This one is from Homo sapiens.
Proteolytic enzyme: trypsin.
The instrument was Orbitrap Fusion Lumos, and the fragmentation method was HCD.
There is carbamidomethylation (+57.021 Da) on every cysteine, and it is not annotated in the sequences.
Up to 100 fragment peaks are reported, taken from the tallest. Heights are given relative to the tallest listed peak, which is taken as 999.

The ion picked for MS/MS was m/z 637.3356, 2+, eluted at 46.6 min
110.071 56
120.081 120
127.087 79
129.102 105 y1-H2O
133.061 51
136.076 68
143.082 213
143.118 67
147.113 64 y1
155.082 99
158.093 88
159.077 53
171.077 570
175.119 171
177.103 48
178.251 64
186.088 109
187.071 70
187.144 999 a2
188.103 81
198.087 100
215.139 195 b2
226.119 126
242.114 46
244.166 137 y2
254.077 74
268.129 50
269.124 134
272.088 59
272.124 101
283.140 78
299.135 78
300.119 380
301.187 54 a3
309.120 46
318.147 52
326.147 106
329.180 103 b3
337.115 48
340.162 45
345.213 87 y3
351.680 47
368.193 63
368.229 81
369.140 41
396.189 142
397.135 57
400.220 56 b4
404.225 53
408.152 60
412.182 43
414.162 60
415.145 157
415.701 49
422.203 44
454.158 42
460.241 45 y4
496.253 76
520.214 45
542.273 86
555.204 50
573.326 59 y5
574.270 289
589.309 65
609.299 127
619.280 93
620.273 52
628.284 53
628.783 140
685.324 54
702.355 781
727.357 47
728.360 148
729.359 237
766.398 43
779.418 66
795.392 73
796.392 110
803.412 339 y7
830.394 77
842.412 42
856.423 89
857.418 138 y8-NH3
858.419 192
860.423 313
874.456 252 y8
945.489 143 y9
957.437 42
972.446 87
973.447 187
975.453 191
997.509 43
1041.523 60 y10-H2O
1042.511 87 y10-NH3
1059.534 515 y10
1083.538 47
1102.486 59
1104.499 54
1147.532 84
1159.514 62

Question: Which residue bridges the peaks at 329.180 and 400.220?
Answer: The peaks are 71.040 apart, matching alanine (A) with residue mass 71.037.

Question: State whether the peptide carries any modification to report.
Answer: No.

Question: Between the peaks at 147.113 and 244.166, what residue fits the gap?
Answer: A residue mass of 97.053, that of proline (P), matches the observed gap of 97.053.

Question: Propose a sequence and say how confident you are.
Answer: TINAATELDTPK (99%)

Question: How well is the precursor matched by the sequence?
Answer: +0.4 ppm, based on a calculated m/z of 637.3353.